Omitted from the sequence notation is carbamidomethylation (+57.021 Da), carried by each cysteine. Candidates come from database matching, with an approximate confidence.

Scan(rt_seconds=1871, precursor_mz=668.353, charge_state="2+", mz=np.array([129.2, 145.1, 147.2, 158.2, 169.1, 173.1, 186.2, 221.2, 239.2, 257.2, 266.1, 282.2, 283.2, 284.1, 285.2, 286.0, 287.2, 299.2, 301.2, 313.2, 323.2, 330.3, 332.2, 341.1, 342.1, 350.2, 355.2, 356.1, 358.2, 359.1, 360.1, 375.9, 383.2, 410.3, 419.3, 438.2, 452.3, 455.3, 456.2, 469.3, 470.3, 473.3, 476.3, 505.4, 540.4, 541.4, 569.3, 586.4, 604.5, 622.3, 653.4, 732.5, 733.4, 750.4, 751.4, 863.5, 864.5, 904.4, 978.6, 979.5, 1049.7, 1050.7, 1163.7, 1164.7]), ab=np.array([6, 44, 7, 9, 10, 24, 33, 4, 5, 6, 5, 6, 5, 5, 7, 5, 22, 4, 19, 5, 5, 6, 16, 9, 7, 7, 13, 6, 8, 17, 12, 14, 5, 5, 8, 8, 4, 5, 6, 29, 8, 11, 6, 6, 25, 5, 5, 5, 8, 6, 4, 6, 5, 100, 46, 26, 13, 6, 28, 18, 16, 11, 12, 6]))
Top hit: TANADLPLAHGQK (0.99)
Modified residues: none
Chemical formula: C57H94N18O19
Intensity explained: 69%
Cleavages seen: 10 of 12
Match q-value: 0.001
From protein: Superoxide dismutase (C7K08_09445, A0A2P7ED68)
Position in protein: 143-155
Observed mass: 1334.691 Da
Order not fixed by the main ion series: T1-A2, G11-Q12
Identified fragments:
  750.4 y7
  751.4 y7 isotope
  145.1 a2
  469.3 y4
  978.6 y9
  863.5 y8
  540.4 y5
  173.1 b2
  287.2 b3
  979.5 y9 isotope
  332.2 y3
  1049.7 y10
  375.9 y7^2
  864.5 y8 isotope
  1163.7 y11
  473.3 b5
  1050.7 y10 isotope
  341.1 b4-NH3
  358.2 b4
  470.3 y4 isotope
  147.2 y1
  257.2 y2-H2O
  732.5 y7-H2O
  456.2 b5-NH3
  129.2 y1-H2O
  1164.7 y11 isotope
  330.3 a4
  586.4 b6
  541.4 y5 isotope
  569.3 b6-NH3
  455.3 b5-H2O
  653.4 y6
  452.3 y4-NH3

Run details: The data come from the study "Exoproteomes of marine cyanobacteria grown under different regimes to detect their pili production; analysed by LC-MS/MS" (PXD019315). The sample was prepared from Synechococcus sp. Proteolytic enzyme: trypsin. The fragmentation method was HCD, and the measurements were made on Orbitrap Fusion. Expect fragment mass errors of up to 0.5 m/z.